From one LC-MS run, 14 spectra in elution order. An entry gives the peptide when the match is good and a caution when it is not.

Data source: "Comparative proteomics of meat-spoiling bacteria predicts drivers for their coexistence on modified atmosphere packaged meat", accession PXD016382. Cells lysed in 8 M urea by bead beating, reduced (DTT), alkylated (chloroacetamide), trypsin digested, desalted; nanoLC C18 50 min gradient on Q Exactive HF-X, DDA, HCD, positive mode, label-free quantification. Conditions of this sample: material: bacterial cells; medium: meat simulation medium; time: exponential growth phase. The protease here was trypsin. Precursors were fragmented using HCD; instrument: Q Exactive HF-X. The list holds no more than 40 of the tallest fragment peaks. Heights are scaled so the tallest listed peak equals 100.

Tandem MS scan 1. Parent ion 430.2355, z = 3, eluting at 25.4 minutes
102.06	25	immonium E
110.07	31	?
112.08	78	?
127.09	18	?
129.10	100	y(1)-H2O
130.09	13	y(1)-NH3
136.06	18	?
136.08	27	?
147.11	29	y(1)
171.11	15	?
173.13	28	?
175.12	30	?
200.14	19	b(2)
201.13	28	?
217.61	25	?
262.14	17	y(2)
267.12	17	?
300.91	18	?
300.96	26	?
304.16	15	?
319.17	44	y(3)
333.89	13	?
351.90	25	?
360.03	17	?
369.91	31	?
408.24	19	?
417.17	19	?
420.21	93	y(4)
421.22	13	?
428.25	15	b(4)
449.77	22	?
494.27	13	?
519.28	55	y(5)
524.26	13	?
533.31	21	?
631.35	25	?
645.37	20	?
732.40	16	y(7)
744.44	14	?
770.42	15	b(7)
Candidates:
1. AKEVEGK[Formyl]VTGDK, probability 90%
Molecular formula: C54H93N15O21
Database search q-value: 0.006
Observed mass: 1287.685 Da

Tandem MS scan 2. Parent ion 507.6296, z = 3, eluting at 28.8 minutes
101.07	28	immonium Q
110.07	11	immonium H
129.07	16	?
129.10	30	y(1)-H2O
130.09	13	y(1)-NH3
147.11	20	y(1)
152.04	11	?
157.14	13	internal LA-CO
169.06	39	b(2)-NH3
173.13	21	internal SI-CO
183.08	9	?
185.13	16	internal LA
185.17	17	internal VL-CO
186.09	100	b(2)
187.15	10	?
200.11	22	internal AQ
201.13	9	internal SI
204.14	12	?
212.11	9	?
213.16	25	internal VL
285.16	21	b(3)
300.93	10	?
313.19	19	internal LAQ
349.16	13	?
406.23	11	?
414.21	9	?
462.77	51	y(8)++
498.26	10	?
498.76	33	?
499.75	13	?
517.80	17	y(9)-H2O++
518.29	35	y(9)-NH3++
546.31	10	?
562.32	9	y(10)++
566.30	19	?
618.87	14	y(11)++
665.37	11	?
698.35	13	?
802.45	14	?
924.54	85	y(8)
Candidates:
1. GQVLAQPGSIKTH[Carbamidomethyl]K, probability 30%
2. GQVLAQPGSIK[Carbamidomethyl]THK, probability 10%
The doubt is over which residue is modified.
Observed mass: 1519.867 Da

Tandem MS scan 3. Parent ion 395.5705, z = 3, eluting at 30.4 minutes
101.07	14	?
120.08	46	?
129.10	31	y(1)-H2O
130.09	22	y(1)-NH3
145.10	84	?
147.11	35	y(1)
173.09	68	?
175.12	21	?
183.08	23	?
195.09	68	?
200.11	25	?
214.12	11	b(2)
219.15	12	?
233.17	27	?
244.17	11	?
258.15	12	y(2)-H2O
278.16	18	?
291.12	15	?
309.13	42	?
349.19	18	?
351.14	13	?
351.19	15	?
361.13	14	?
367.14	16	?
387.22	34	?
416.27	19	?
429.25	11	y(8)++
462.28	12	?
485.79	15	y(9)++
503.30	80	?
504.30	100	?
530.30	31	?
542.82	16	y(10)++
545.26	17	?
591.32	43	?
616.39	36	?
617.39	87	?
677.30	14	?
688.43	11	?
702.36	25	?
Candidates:
1. VNIARPSAVEK at M+1, probability 90%
Molecular formula: C51H90N16O16
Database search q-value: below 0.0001
Observed mass: 1183.690 Da (M+1 peak)

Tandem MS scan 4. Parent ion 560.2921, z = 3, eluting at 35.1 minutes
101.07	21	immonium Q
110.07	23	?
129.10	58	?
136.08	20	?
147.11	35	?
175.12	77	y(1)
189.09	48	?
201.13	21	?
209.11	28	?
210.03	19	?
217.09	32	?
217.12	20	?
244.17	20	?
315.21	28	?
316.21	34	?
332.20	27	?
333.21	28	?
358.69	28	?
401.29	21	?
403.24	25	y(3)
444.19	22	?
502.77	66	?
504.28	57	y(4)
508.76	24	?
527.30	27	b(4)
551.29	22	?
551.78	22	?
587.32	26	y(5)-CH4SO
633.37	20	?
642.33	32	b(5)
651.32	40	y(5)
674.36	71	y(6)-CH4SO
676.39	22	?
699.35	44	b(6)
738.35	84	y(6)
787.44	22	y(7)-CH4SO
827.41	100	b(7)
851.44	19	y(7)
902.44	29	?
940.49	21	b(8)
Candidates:
1. LREQN[Deamidated]GQLSM[Oxidation]TLDR at M+1, probability 90%
Molecular formula: C67H116N22O26S
Observed mass: 1677.854 Da (M+1 peak)

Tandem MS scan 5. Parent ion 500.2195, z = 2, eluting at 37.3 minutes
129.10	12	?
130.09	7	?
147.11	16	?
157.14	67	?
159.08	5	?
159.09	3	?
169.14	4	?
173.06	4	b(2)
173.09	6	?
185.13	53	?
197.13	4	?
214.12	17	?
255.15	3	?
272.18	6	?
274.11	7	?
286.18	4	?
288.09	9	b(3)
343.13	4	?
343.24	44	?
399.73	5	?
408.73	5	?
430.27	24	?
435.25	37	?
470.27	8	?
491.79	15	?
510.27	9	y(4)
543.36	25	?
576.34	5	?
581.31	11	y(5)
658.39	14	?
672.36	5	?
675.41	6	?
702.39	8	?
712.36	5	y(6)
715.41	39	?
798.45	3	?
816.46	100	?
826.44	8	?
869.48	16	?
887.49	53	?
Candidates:
1. N[Deamidated]GDMATFSR, probability 65%
Observed mass: 998.424 Da

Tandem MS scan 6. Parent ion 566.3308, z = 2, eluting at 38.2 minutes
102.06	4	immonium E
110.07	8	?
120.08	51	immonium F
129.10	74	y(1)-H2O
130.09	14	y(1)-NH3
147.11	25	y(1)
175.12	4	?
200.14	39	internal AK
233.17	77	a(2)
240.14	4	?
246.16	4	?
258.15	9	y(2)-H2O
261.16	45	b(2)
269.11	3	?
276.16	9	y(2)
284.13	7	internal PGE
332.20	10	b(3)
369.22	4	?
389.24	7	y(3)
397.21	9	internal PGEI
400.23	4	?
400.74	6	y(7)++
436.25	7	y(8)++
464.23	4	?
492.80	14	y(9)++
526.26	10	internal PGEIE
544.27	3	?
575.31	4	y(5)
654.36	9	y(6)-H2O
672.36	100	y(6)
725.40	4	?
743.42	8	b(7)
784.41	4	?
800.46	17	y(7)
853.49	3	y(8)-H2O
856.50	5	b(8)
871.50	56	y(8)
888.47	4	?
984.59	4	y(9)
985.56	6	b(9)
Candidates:
1. FLAKPGEIEK, probability 99%
Molecular formula: C53H86N12O15
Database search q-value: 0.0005
Observed mass: 1130.647 Da

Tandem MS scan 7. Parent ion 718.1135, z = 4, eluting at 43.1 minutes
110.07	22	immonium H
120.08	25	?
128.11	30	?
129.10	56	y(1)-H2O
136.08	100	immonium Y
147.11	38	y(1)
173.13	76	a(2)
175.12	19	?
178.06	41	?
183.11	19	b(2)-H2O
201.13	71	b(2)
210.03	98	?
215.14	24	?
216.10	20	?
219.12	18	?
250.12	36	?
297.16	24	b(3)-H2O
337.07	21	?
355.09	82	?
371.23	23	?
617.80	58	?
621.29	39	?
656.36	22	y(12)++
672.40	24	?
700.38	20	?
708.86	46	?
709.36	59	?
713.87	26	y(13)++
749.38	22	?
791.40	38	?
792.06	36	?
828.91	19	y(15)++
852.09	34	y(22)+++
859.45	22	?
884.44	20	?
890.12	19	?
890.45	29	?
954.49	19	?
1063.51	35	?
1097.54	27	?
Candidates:
1. VTNYQQEVHITEN[Deamidated]GTADIDKTVTYK at M+1, probability 55%
Observed mass: 2868.425 Da (M+1 peak)

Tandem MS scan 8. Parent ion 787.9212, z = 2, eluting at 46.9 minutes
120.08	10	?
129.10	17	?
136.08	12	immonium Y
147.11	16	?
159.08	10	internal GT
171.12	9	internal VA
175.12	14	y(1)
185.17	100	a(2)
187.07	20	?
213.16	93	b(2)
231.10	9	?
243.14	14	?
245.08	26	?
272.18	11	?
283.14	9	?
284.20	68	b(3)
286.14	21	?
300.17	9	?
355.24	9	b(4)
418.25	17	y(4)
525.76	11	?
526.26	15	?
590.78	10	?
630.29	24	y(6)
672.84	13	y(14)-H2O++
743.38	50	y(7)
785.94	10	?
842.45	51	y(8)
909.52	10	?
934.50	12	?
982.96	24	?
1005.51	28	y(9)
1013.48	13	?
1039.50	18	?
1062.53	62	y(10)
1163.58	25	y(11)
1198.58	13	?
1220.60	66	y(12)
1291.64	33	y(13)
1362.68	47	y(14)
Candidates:
1. IVAAGTGYVLN[Ammonia-loss]DGSVR, probability 75%
Observed mass: 1573.828 Da

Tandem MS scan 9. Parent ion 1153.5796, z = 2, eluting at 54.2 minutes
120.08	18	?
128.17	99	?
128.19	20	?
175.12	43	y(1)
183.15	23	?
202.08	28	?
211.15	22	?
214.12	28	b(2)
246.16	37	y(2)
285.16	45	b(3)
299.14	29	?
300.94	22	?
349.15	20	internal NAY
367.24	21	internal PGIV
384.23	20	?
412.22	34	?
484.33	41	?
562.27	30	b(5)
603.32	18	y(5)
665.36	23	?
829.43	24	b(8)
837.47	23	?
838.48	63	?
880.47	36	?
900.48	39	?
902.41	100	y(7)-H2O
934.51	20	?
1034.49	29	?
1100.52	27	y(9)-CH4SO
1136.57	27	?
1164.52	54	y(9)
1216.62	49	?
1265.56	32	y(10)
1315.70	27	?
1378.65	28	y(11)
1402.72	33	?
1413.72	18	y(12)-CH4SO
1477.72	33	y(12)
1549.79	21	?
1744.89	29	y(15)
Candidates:
1. VNAYNPGIVLTPM[Oxidation]W[Oxidation]DEIDAR, probability 65%
Observed mass: 2305.145 Da

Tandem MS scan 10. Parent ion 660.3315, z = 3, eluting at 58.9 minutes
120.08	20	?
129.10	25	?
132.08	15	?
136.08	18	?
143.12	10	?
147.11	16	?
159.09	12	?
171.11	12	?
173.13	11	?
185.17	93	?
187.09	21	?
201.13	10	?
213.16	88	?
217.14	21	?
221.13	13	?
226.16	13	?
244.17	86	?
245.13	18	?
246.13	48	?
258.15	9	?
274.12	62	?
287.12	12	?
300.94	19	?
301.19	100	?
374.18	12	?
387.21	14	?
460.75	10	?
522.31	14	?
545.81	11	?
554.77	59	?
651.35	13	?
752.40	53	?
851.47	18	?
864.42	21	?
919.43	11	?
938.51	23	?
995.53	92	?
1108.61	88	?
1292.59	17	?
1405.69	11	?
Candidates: not identified
Observed mass: 1977.973 Da

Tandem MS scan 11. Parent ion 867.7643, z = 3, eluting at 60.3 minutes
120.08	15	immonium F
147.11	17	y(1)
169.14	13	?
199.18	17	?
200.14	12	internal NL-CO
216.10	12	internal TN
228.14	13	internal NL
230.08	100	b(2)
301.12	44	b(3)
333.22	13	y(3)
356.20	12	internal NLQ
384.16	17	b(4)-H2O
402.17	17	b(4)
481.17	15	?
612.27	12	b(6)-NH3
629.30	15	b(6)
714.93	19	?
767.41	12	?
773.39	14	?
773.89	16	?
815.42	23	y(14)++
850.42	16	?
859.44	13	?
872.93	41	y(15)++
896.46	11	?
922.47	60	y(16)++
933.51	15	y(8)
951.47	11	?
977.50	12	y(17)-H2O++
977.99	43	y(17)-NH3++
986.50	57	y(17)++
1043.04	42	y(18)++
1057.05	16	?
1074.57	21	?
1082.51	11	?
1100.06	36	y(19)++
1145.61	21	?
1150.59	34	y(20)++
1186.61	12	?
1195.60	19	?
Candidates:
1. DNATNLQVDFSSLFDSERVESVK at M+1, probability 99%
Molecular formula: C111H174N30O42
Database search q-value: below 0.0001
Observed mass: 2600.271 Da (M+1 peak)

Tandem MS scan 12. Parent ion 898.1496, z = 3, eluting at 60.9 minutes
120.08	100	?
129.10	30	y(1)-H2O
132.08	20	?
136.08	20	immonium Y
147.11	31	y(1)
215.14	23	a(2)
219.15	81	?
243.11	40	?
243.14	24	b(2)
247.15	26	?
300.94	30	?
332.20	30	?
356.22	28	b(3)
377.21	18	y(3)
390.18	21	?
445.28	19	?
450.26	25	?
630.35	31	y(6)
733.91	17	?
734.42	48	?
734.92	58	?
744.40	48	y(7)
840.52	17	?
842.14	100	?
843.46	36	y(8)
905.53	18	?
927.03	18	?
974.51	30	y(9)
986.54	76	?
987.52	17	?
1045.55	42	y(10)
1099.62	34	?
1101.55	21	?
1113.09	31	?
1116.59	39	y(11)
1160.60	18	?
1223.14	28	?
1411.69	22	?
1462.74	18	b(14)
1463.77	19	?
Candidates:
1. EILLMAYGADKADAIAAMVNGPVTEK at M+1, probability 90%
Molecular formula: C118H195N29O38S2
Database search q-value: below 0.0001
Observed mass: 2691.427 Da (M+1 peak)

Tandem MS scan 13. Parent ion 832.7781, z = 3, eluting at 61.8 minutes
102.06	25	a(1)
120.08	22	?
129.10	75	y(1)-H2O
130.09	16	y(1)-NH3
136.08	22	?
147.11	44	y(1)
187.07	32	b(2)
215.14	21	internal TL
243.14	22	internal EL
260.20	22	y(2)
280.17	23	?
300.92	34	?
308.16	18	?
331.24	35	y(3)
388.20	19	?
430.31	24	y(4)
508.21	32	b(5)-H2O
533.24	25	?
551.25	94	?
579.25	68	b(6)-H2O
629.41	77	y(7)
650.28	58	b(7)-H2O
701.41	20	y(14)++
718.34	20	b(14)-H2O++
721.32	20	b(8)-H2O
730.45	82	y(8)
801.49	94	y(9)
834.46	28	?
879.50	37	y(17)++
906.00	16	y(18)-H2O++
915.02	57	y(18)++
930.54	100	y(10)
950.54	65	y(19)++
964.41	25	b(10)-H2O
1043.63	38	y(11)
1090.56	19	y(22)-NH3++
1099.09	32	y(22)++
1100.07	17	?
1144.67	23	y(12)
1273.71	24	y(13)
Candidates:
1. EGLD[Dehydrated]EAAANELKETLEATGAAVALK, probability 50%
2. EGLDE[Dehydrated]AAANELKETLEATGAAVALK, probability 40%
The doubt is over which residue is modified.
Observed mass: 2495.312 Da

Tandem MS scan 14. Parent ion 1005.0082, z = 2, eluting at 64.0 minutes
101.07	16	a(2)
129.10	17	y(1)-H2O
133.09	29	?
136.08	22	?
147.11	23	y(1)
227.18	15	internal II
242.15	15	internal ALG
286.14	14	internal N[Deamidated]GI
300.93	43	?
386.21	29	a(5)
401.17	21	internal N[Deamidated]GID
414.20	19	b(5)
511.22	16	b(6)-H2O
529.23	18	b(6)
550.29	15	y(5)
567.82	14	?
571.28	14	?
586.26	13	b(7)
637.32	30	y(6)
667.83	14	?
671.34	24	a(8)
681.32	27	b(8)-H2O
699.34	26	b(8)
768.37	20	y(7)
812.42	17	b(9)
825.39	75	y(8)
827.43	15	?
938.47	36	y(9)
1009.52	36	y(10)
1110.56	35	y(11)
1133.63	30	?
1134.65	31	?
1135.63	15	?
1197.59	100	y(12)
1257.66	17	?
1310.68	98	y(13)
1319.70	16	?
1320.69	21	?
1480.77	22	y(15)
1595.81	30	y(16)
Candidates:
1. GAN[Deamidated]GIDGIISTALGMSSTSQK, probability 95%
Molecular formula: C82H141N23O33S
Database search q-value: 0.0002
Observed mass: 2008.002 Da